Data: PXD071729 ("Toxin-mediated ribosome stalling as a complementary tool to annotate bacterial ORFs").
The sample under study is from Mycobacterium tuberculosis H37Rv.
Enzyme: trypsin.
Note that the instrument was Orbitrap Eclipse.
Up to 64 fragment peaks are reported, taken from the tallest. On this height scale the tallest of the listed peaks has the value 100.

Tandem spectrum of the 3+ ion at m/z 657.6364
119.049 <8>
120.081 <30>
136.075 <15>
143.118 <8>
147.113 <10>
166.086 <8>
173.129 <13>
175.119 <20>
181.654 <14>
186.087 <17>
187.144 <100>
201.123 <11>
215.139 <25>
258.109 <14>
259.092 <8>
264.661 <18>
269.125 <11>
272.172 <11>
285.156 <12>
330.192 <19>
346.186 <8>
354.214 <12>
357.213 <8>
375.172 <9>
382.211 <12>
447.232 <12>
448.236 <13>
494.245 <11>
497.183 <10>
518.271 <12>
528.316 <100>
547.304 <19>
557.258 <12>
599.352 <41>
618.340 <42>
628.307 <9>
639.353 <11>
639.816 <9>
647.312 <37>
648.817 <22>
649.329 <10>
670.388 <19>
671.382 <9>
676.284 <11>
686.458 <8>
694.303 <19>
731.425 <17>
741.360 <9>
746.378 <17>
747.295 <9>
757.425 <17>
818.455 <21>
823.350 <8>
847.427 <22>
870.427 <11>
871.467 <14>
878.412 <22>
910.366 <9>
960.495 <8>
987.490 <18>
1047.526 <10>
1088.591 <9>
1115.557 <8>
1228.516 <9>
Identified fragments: 136.075 is Imm-Y, 175.119 is y1, 448.236 is y3, 547.304 is y4, 618.340 is y5, 731.425 is y6, 747.295 is b8, 818.455 is y7, 910.366 is b9
Call: MSAADAAEYNESLAVC[Carbamidomethyl]LR
Probability: 90%
Molecular formula: C81H131N23O30S2
Theoretical neutral mass: 1969.8874 Da
Source protein: Probable enoyl-CoA hydratase EchA18 (Enoyl hydrase) (Unsaturated acyl-CoA hydratase) (Crotonase) (echA18, O50402)
Taxon: Mycobacterium tuberculosis
Stretches of unproven order: M1-E8, N10-E11, C16-L17
Probable second peptide in the scan: ANVIDVSPESLTVEATGNR [z=3] - 186.087 is b2, 285.156 is b3, 346.186 is y3, 447.232 is y4, 518.271 is y5, 647.312 is y6, 746.378 is y7, 847.427 is y8